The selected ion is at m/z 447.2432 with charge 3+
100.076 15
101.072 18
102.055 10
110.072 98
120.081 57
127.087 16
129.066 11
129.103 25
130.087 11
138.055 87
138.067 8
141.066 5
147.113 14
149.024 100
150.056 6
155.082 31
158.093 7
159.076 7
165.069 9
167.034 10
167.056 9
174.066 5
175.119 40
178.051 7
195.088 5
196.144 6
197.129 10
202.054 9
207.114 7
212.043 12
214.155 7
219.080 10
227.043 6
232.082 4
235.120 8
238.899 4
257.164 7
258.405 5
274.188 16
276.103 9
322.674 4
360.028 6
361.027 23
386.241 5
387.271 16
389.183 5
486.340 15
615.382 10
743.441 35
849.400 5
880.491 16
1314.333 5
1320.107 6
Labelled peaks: 175.119 (y1); 274.188 (y2); 387.271 (y3); 486.340 (y4); 615.382 (y5); 743.441 (y7); 219.080 (b2); 158.093 (y1-NH3); 257.164 (y2-NH3); 155.082 (b2-CH4SO); 389.183 (int(M[Oxidation]QI)); 101.072 (Imm-Q); 102.055 (Imm-E); 110.072 (Imm-H)
Peptide: AM[Oxidation]QIHGAEVLVR
Reliability: 99%
PTMs: oxidation on M2
Formula: C57H98N18O17S
Calculated mass: 1338.7078 Da
Mass error: -0.0 ppm
Share of listed intensity explained: 36%
Backbone bonds with an ion: 7 of 11
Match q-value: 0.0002
Source protein: DUF1330 domain-containing protein (H16_A1187, Q0KCE3)
Location: 28-39
Observed mass: 1338.708 Da
Residues the ladder does not order: A1-M2, Q3-H5, G6-A7

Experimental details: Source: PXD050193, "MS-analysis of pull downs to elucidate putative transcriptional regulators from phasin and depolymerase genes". Organism of origin: Cupriavidus necator H16. Recorded for this sample: strain: Re2058/pCB113 (derived from H16); material: promoter pull-down eluate from crude protein extract; medium: mineral salts medium with canola oil and urea; treatment: promoter DNA pull-down. Proteolytic enzyme: trypsin. Mass spectrometer used: Q Exactive HF. Fragment peaks have been charge-reduced to 1+ wherever their charge could be determined.